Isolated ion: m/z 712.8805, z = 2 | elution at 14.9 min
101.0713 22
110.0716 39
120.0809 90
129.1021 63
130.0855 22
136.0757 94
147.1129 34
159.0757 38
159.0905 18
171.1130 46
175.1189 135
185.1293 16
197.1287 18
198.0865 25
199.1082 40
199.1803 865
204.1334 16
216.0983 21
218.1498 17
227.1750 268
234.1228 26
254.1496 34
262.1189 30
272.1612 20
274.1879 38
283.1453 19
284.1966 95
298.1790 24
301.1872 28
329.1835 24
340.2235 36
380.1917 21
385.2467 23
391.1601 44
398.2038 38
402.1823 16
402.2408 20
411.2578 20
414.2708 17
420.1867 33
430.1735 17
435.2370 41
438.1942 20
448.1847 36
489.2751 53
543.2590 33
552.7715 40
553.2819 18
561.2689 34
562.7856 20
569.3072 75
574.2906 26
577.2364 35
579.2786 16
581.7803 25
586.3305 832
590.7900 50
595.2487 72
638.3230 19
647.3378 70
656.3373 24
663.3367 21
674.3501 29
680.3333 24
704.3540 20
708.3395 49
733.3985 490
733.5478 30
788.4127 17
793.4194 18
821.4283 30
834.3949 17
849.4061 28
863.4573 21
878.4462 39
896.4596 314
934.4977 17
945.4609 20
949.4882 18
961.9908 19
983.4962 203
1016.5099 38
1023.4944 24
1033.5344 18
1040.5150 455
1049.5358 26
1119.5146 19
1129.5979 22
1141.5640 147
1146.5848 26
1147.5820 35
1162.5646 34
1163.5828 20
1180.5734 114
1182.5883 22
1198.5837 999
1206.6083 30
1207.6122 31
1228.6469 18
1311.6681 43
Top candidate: IIGTGSYFPSQVR
Confidence: almost certain
Mass error: +0.3 ppm | Intensity explained: 76% | Cleavages seen: 11 of 12 | Neutral mass: 1423.746 Da | Order not fixed by the main ion series: S10-Q11
Fragment ions: [(175.1189, "y1+"), (274.1879, "y2+"), (489.2751, "y4+"), (586.3305, "y5+"), (733.3985, "y6+"), (896.4596, "y7+"), (983.4962, "y8+"), (1040.5150, "y9+"), (1141.5640, "y10+"), (1198.5837, "y11+"), (1311.6681, "y12+"), (656.3373, "y12++"), (227.1750, "b2+"), (284.1966, "b3+"), (385.2467, "b4+"), (569.3072, "y5-NH3+"), (878.4462, "y7-H2O+"), (1180.5734, "y11-H2O+"), (590.7900, "y11-H2O++"), (647.3378, "y12-H2O++"), (674.3501, "b7-H2O+"), (199.1803, "a2+"), (159.0757, "internal GT"), (171.1130, "internal IG"), (198.0865, "internal SQ-H2O"), (216.0983, "internal SQ"), (254.1496, "internal IGT-H2O"), (272.1612, "internal IGT"), (329.1835, "internal IGTG"), (101.0713, "Q immonium"), (120.0809, "F immonium"), (136.0757, "Y immonium")]

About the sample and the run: Sample details: organism: unclassified Chromatiaceae bacterium; strain: isolate SS13; material: cells. Protein digestion was performed with trypsin. Instrument of acquisition: Q Exactive HF.